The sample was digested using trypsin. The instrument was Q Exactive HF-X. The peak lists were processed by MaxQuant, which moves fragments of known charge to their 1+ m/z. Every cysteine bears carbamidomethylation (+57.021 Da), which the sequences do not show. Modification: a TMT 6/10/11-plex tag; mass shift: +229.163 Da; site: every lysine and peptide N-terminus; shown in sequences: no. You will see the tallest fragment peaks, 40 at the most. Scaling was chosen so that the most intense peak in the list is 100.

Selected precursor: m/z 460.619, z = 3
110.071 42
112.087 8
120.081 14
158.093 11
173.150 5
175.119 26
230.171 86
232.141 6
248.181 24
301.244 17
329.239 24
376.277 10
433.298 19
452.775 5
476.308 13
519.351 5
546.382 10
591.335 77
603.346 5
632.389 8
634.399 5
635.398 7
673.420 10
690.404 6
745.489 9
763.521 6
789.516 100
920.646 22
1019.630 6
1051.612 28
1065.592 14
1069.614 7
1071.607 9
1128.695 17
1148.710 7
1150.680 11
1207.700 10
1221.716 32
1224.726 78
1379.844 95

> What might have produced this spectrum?
  VFDVTKGR (almost certain)

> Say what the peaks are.
* 112.087 = Imm-R-17
* 120.081 = Imm-F
* 158.093 = y1-17
* 175.119 = y1
* 230.171 = tag ion
* 232.141 = y2
* 301.244 = a1
* 329.239 = b1
* 452.775 = y6^2+
* 476.308 = b2
* 591.335 = b3
* 673.420 = y4-17
* 690.404 = b4
* 789.516 = y5
* 1051.612 = y7
* 1148.710 = b6
* 1379.844 = p

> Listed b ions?
b1, b2, b3, b4 and b6.

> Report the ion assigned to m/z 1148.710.
The identity of the m/z 1148.710 peak is b6: the first 6 residues (VFDVTK), charge 1+.

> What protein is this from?
Membrane-associated progesterone receptor component 1 (PGRMC1, O00264), residues 97 to 104.